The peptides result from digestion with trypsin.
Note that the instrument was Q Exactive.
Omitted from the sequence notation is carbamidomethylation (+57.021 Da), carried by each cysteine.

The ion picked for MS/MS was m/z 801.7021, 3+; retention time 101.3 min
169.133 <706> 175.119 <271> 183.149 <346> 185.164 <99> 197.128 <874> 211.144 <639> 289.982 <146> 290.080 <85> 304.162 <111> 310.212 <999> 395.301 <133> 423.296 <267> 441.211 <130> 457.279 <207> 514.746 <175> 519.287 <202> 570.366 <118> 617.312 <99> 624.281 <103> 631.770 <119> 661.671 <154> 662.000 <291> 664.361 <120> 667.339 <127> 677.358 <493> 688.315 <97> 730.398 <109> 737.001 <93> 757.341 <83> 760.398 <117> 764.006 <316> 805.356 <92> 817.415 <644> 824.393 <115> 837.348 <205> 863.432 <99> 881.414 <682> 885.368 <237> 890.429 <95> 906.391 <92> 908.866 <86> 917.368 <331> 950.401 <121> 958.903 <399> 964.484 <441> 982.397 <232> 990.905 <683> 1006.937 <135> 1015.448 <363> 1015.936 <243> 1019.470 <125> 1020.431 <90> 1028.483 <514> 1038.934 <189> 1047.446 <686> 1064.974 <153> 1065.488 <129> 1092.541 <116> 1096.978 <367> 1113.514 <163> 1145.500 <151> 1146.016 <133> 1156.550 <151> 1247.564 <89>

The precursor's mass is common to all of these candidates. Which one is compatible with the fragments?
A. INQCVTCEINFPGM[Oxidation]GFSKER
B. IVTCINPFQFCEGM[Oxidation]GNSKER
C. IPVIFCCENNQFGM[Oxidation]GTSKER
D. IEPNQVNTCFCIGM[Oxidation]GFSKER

C. Ion types: b and y; matched: 4 for A, 4 for B, 25 for C and 4 for D.

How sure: 99%
Fragment assignments: {"175.119": "y(1)", "304.162": "y(2)", "519.287": "y(4)", "677.358": "y(6)", "824.393": "y(7)", "881.414": "y(8)", "441.211": "y(8)(2+)", "1028.483": "y(9)", "514.746": "y(9)(2+)", "1156.550": "y(10)", "757.341": "y(13)(2+)", "837.348": "y(14)(2+)", "917.368": "y(15)(2+)", "990.905": "y(16)(2+)", "1047.446": "y(17)(2+)", "1096.978": "y(18)(2+)", "1145.500": "y(19)(2+)", "764.006": "y(19)(3+)", "211.144": "b(2)", "310.212": "b(3)", "423.296": "b(4)", "570.366": "b(5)", "730.398": "b(6)", "890.429": "b(7)", "1019.470": "b(8)", "1247.564": "b(10)", "760.398": "y(7)-64", "817.415": "y(8)-64", "964.484": "y(9)-64", "1092.541": "y(10)-64", "805.356": "y(14)-64(2+)", "885.368": "y(15)-64(2+)", "908.866": "y(15)-17(2+)", "958.903": "y(16)-64(2+)", "982.397": "y(16)-17(2+)", "1015.448": "y(17)-64(2+)", "1038.934": "y(17)-17(2+)", "1113.514": "y(19)-64(2+)", "183.149": "a(2)", "395.301": "a(4)", "169.133": "internal PV-28", "197.128": "internal PV", "290.080": "internal CE", "457.279": "internal PVIF", "617.312": "internal PVIFC"}